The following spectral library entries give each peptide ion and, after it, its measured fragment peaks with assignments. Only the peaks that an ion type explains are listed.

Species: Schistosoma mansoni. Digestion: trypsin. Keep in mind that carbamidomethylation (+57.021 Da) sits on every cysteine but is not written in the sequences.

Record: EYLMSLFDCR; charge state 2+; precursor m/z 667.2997
102.055  30 <a1>
104.053  16 <imm. M>
120.081  65 <imm. F>
133.043  9 <imm. C(cam)>
136.075  76 <imm. Y>
173.128  22 <internal SL-CO>
175.119  27 <y1>
201.123  18 <internal SL>
217.135  12 <internal LM-CO>
245.130  8 <internal LM>
265.117  83 <a2>
275.101  12 <b2-H2O>
293.112  44 <b2>
318.121  11 <y2-NH3>
335.149  100 <y2>
388.187  14 <b3-H2O>
450.177  8 <y3>
597.244  19 <y4>
710.327  19 <y5>
797.361  62 <y6>
928.399  54 <y7>
1041.485  14 <y8>
Est. probability: 0.99

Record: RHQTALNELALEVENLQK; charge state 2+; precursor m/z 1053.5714
147.112  18 <y1>
201.124  10 <internal EV-CO>
215.139  6 <internal EL-CO>
228.134  7 <internal LN>
229.118  6 <internal EV>
242.149  8 <internal LQ>
243.133  7 <internal EL>
244.093  8 <internal NE>
257.160  12 <y2-H2O>
258.143  20 <y2-NH3>
314.171  5 <internal ELA>
343.162  4 <internal VEN>
357.175  6 <internal LNE>
358.162  5 <internal EVE>
388.254  4 <y3>
502.300  12 <y4>
631.343  5 <y5>
707.393  7 <b6>
803.419  5 <b7-H2O>
950.479  65 <b8>
954.515  4 <y8-H2O>
1045.542  4 <b9-H2O>
1063.567  68 <b9>
1106.602  5 <a10>
1134.607  100 <b10>
1247.680  28 <b11>
1348.726  8 <a12>
1359.704  5 <b12-NH3>
1376.723  78 <b12>
1475.799  6 <b13>
1604.819  10 <b14>
1605.835  12 <b14 M+1>
1718.888  15 <b15>
1803.973  7 <a16>
1831.937  5 <b16>
Est. probability: 0.99

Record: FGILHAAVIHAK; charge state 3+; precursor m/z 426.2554
110.071  56 <imm. H>
120.081  100 <imm. F>
129.102  21 <y1-H2O>
130.086  12 <y1-NH3>
143.118  15 <internal GI-CO>
147.113  18 <y1>
171.112  6 <internal GI>
177.102  4 <a2>
201.123  4 <y2-NH3>
209.104  8 <internal HA>
218.149  6 <y2>
223.155  5 <internal LH-CO>
242.150  3 <internal AAV>
251.150  8 <internal LH>
322.186  4 <internal LHA>
355.206  7 <y3>
379.207  3 <internal HAAV>
421.256  4 <internal GILH>
468.292  2 <y4>
638.401  4 <y6>
709.435  8 <y7>
846.488  11 <y8>
Est. probability: 0.99

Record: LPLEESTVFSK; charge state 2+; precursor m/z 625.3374
102.055  24 <imm. E>
120.081  100 <imm. F>
129.102  84 <y1-H2O>
130.086  34 <y1-NH3>
147.112  48 <y1>
183.149  86 <a2>
211.143  47 <b2>
234.145  27 <y2>
340.187  16 <internal PLE>
381.214  33 <y3>
469.228  12 <internal PLEE>
668.363  14 <y6>
797.402  18 <y7>
908.439  7 <y8-H2O>
926.441  41 <y8>
1039.535  17 <y9>
1136.575  21 <y10>
Est. probability: 0.99

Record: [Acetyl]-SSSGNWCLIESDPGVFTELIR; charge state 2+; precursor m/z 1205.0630
175.118  9 <y1>
199.071  1 <b2-H2O>
213.086  1 <internal DP>
286.104  1 <b3-H2O>
288.202  2 <y2>
304.114  1 <b3>
343.124  2 <b4-H2O>
346.136  2 <internal SSGN>
361.135  1 <b4>
401.287  4 <y3>
475.179  4 <b5>
644.238  2 <b6-NH3>
661.258  16 <b6>
778.449  10 <y6>
804.265  2 <b7-NH3>
1031.587  100 <y9>
1233.635  5 <y11>
1362.684  19 <y12>
1475.768  8 <y13>
Est. probability: 0.90